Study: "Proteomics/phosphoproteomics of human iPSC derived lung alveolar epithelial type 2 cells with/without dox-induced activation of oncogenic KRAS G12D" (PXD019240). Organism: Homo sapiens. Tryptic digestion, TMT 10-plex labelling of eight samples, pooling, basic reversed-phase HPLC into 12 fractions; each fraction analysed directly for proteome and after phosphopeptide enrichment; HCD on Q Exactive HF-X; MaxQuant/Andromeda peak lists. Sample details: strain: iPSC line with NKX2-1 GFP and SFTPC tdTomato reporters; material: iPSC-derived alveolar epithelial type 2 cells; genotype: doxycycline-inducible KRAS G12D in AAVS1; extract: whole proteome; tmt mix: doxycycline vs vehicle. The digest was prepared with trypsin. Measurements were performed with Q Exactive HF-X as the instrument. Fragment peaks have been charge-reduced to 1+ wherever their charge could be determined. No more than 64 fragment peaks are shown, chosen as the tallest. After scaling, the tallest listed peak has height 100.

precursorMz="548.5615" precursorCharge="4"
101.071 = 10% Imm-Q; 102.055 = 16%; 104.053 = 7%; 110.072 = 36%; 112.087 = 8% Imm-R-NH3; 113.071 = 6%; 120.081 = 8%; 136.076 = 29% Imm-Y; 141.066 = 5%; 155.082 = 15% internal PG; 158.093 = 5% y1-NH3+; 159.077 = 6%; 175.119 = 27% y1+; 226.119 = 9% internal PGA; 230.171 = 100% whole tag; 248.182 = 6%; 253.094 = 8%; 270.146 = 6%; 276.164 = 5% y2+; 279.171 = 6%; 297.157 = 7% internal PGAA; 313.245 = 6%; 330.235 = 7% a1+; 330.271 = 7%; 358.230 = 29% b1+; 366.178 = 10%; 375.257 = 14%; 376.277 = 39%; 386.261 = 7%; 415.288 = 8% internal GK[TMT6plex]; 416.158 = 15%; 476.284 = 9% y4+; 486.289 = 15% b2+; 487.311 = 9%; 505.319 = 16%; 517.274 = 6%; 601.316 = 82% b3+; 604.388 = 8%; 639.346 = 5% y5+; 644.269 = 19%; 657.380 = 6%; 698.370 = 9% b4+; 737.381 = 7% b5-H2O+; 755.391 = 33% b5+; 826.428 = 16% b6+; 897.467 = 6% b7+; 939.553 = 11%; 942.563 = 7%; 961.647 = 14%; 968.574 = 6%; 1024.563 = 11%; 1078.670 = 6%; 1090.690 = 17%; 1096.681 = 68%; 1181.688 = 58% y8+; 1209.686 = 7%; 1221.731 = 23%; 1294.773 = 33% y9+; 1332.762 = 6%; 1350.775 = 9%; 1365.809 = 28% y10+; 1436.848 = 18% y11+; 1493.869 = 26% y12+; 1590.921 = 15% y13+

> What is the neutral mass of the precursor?
2190.217 Da, which is the difference m/z − 1.00728 multiplied by 4.

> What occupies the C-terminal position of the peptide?
Arginine (R).

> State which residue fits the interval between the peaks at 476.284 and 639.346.
Difference 163.062, in line with tyrosine (Y) (residue mass 163.063).

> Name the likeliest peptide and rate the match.
1. [TMT6plex]-QQDPGAALGK[TMT6plex]QYSLTR (confidence 99%)

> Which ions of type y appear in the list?
y1, y2, y4, y5, y8, y9, y10, y11, y12 and y13.

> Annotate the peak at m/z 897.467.
What appears at m/z 897.467 is b7+, namely the first 7 residues (QQDPGAA), charge 1+.

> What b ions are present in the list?
b1, b2, b3, b4, b5, b6 and b7.

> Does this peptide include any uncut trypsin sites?
Yes, 1: after K10.